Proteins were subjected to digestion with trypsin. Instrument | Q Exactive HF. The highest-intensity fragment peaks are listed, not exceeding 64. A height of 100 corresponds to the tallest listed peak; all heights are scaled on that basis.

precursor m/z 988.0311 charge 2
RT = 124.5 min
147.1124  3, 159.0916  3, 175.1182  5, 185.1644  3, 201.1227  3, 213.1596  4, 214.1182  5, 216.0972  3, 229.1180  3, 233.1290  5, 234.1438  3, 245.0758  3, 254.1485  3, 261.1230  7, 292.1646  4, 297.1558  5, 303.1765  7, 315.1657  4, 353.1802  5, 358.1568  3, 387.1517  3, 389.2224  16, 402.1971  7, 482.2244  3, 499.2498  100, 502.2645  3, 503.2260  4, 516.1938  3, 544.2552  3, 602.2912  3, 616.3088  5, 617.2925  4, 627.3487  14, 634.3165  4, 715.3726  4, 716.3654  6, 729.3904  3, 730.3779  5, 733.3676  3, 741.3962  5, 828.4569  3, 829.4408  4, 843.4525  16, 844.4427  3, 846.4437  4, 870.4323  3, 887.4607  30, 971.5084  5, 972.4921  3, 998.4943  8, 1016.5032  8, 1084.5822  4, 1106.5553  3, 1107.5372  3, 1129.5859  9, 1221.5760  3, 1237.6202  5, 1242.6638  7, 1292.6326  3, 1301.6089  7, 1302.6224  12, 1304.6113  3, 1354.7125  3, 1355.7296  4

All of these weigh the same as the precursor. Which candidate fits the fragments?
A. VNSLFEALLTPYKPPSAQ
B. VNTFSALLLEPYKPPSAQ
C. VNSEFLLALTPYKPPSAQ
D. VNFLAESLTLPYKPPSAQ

(B)
Compare the matched b and y ions: 5 for A, 9 for B, 5 for C and 5 for D.

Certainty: 0.99
Peak labels: b2 (214.1182), int. NT (216.0972), int. PY-CO (233.1290), int. PY (261.1230), int. YK (292.1646), b3-H2O (297.1558), b3 (315.1657), int. PPSA (353.1802), y4 (402.1971), y5-NH3 (482.2244), y5 (499.2498), b6-H2O (602.2912), y6 (627.3487), b7-H2O (715.3726), b7-NH3 (716.3654), b8-H2O (828.4569), b8-NH3 (829.4408), y8-NH3 (870.4323), y8 (887.4607), y9-H2O (998.4943), y9 (1016.5032), y10 (1129.5859), y11 (1242.6638)